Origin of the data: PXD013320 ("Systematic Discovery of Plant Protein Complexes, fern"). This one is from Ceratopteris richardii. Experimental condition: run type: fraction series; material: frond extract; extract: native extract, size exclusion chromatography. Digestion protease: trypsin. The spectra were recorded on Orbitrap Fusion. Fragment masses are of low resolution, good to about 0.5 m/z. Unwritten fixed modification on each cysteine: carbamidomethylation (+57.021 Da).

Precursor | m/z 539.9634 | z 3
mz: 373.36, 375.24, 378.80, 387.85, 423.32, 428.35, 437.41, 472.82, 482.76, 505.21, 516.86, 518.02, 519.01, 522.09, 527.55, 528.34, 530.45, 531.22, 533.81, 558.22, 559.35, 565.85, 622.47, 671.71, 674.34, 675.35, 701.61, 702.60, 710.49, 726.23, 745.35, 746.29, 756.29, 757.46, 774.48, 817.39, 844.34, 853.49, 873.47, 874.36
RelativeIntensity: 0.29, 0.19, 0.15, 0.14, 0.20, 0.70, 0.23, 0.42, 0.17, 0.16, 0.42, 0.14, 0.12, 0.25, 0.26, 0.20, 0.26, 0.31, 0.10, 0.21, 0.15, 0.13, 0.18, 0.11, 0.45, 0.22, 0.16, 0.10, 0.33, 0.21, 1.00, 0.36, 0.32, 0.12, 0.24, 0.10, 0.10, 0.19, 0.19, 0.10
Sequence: VVLVM[Oxidation]ESVADALVEK
Probability: 0.99
Modified residues: oxidation on M5
Formula: C71H124N16O24S
Explained intensity: 64%
Bond coverage: 8 of 14
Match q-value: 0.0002
Precursor neutral mass: 1616.868 Da
Order not shown by the fragments: L3-M5, E6-S7, V13-K15
Fragment annotation:
373.36: y7^2
375.24: y3
378.80: b7-H2O^2
387.85: b7^2
428.35: b8-H2O^2
437.41: b8^2
472.82: b9^2
530.45: b10^2
531.22: y10^2
558.22: b5
559.35: y5
565.85: b11^2
622.47: b12^2
674.34: y6
675.35: y6 isotope
710.49: y13^2
745.35: y7
746.29: y7 isotope
774.48: b7
873.47: b8
874.36: b8 isotope